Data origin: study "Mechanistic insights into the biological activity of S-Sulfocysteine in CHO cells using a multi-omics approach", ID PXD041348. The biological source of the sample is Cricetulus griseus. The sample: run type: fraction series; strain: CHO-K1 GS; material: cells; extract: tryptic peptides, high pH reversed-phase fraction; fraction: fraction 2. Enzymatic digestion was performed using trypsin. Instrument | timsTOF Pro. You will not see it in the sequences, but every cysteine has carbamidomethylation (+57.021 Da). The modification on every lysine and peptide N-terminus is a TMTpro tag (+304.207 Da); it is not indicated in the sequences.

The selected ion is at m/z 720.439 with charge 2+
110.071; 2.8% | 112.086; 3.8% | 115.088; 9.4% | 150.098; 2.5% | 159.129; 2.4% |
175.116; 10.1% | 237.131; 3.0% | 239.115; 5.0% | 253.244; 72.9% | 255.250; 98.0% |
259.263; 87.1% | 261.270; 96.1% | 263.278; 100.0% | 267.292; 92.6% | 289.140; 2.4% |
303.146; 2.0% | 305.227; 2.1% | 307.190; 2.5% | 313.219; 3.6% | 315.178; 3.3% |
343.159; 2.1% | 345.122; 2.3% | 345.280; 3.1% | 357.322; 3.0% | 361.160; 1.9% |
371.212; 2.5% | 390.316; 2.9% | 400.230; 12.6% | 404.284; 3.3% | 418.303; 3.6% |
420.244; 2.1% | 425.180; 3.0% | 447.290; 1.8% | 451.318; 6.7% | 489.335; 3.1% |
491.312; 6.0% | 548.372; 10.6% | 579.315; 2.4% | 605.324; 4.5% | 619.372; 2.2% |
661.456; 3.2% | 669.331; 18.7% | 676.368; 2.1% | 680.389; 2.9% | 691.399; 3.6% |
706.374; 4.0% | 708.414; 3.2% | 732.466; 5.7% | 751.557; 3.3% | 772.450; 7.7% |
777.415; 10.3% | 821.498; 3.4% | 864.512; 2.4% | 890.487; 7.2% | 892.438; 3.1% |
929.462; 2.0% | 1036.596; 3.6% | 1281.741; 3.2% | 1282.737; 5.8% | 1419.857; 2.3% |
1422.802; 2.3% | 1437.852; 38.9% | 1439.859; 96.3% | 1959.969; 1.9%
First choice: VSQIQEK
Probability correct: 90%
Modifications: only the fixed ones
Molecular formula: C51[13C]14H112N12[15N]4O19
Calculated mass: 1438.8641 Da
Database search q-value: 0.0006
Observed mass: 1438.863 Da
Order not fixed by the main ion series: Q5-E6
Peak assignments:
b1: 404.284
y1: 451.318
b2: 491.312
b3: 619.372
y3-NH3: 691.399
y3: 708.414
b4: 732.466
y4: 821.498
y6: 1036.596
p: 1439.859